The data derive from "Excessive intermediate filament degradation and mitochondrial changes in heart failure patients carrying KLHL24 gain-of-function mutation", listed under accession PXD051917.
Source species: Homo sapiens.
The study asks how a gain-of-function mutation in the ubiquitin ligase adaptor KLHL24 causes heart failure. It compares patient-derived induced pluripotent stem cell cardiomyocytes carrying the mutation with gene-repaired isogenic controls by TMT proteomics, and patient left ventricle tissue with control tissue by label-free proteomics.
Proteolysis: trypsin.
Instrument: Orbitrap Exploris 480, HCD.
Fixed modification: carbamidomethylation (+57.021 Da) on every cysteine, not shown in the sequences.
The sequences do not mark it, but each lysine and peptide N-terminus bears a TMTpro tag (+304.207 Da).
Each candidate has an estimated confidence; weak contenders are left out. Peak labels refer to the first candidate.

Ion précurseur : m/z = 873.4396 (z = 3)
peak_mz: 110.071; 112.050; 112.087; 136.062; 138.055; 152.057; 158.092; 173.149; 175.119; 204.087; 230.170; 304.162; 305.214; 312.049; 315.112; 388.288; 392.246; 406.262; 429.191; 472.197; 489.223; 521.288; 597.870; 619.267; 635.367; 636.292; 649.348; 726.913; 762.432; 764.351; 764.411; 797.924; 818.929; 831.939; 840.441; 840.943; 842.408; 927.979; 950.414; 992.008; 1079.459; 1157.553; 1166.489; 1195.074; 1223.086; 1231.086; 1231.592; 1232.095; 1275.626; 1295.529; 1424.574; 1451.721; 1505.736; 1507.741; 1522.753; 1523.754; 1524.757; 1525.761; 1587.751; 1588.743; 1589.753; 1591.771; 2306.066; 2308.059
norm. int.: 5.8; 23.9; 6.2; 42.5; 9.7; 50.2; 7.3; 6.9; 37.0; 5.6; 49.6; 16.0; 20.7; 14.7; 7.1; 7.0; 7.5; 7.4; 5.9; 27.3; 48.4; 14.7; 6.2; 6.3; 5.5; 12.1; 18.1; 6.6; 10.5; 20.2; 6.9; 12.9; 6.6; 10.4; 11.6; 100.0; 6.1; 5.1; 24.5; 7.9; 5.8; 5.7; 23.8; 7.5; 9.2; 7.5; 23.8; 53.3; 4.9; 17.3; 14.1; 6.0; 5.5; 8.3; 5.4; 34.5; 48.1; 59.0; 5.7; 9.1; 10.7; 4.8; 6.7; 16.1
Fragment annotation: y1 175.119, y4 489.223, y5 636.292, y6 764.351, y8 950.414, y9 1079.459, y10 1166.489, y11 1295.529, y12 1424.574, b1 392.246, b2 521.288, b3 649.348, b4 762.432, b5(2+) 597.870, b7(2+) 726.913, b11(2+) 927.979, b12(2+) 992.008, y1-17 158.092, y4-17 472.197, y5-17 619.267, PGC internal 315.112, imm. R-17 112.087, tag ion 305.214
Peptide call: SEQLKEESEGEQFPGCR
P(correct): 99%
PTMs: only the fixed ones
Backbone bonds with an ion: 13 of 16
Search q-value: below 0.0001
Organism: Homo sapiens
Neutral mass: 2617.297 Da